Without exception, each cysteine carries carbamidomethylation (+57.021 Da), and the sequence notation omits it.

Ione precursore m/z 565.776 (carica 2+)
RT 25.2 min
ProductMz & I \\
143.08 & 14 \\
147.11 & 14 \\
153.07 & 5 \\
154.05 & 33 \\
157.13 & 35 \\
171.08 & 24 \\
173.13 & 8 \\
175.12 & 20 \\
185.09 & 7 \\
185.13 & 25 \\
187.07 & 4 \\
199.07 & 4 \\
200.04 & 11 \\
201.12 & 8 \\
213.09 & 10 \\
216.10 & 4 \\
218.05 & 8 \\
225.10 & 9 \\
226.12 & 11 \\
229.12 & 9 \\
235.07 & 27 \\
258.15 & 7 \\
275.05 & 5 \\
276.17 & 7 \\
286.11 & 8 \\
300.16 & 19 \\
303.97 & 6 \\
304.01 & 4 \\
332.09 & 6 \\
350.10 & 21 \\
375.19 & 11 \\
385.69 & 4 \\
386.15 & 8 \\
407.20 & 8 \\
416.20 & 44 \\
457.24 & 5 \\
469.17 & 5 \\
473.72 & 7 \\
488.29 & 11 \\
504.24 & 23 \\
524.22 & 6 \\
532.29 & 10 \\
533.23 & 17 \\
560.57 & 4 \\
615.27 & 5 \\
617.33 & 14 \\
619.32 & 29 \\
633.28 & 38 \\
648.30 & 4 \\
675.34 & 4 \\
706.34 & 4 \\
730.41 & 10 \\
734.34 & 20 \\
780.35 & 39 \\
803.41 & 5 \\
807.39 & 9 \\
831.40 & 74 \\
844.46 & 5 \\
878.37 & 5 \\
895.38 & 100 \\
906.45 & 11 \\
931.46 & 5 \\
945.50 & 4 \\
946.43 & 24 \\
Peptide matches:
1. ALDPDSGVNSR [near certain, 99%]
Modified residues: none
Molecular formula: C45H75N15O19
Calculated mass: 1129.5364 Da
Share of listed intensity explained: 33%
Bond coverage: 6 of 10
Measured neutral mass: 1129.537 Da
Interpreted peaks:
* 831.40 = y(8)
* 416.20 = y(8)(2+)
* 157.13 = a(2)
* 619.32 = y(6)
* 185.13 = b(2)
* 946.43 = y(9)
* 175.12 = y(1)
* 734.34 = y(7)
* 300.16 = b(3)
* 532.29 = y(5)
* 407.20 = y(8)-H2O(2+)
* 473.72 = y(9)(2+)
Further peaks fit a co-eluting peptide: SM(ox)DFEEAER (2+), giving b(2) 235.07, b(3) 350.10, y(4) 504.24, y(5) 633.28, y(6) 780.35, y(7) 895.38

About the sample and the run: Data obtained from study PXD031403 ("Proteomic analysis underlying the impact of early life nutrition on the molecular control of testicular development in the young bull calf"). Sample origin: Bos taurus. Proteins were digested with trypsin. Mass spectrometer: Q Exactive. Fragmentation method: HCD.